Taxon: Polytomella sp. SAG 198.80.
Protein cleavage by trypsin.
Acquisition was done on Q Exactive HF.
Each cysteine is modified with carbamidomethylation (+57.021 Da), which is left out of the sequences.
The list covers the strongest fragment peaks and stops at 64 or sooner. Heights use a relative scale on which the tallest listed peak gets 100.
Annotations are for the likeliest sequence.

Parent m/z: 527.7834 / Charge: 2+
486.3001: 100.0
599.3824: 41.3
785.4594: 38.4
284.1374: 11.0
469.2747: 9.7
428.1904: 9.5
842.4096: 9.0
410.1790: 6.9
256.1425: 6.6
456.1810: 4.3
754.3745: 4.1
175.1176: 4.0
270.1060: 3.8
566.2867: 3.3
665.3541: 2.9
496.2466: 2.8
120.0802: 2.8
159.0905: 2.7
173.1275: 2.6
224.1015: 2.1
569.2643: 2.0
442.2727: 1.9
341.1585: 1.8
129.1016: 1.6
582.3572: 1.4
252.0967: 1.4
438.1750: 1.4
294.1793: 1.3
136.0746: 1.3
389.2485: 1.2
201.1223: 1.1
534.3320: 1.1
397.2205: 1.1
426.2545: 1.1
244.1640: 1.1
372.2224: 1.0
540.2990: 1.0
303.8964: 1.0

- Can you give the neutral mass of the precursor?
  Using (m/z − 1.00728) × 2, the mass is 1053.552 Da.

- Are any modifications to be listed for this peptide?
  Negative.

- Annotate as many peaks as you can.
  {"y1 +R": 175.12, "y3 +TL": 389.25, "y4 +P": 486.30, "y5 +I": 599.38, "y6 +W": 785.46, "b3 +DGP": 270.11, "b4 +W": 456.18, "b5 +I": 569.26, "y3-NH3": 372.22, "y4-NH3": 469.27, "y5-NH3": 582.36, "b3-H2O": 252.10, "b4-H2O": 438.18, "a4": 428.19, "internal PW-CO": 256.14, "internal PW": 284.14, "internal GPW": 341.16, "internal PWI": 397.22, "immonium W": 159.09}

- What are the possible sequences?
  DGPWIPTLR (very high)

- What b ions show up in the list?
  b3, b4 and b5.